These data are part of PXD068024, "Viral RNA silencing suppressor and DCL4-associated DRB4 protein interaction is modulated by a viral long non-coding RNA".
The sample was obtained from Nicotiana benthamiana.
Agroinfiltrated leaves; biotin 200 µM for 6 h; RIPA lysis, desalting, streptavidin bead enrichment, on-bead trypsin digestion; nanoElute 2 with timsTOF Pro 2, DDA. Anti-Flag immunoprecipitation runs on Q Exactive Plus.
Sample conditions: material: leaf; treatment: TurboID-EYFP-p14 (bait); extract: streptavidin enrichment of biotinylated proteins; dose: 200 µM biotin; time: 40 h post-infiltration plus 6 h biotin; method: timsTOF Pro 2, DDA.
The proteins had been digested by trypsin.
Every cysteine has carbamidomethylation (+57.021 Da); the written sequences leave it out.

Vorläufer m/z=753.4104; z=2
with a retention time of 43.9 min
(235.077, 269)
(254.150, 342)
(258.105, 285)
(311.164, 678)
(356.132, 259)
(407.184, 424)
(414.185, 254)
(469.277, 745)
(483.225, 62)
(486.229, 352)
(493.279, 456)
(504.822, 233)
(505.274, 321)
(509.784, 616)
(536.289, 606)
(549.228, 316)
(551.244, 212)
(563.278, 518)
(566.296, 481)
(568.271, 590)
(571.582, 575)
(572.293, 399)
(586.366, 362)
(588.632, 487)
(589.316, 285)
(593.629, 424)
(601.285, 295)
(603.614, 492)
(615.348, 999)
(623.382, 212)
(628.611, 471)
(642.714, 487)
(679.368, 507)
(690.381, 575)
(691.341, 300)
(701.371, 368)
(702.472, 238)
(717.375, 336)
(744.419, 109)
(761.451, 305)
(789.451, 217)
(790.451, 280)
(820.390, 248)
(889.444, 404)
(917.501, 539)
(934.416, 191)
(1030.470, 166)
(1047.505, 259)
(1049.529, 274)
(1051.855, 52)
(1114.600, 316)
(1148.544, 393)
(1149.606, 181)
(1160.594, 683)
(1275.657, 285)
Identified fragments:
572.293	y5-NH3
589.316	y5
615.348	b6-H2O
690.381	b7
717.375	y6
744.419	p-H2O++
761.451	a8
789.451	b8
917.501	b9
1160.594	b11
Potential peptides:
* IIGTFTGVQENLTI - 90%
PTMs: none; Elemental formula: C68H112N16O22; Share of listed intensity explained: 21%; Backbone bonds with an ion: 4 of 13; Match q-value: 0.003; Measured neutral mass: 1504.806 Da; Residues whose order the peaks leave open: I1-G7, E10-N11, L12-I14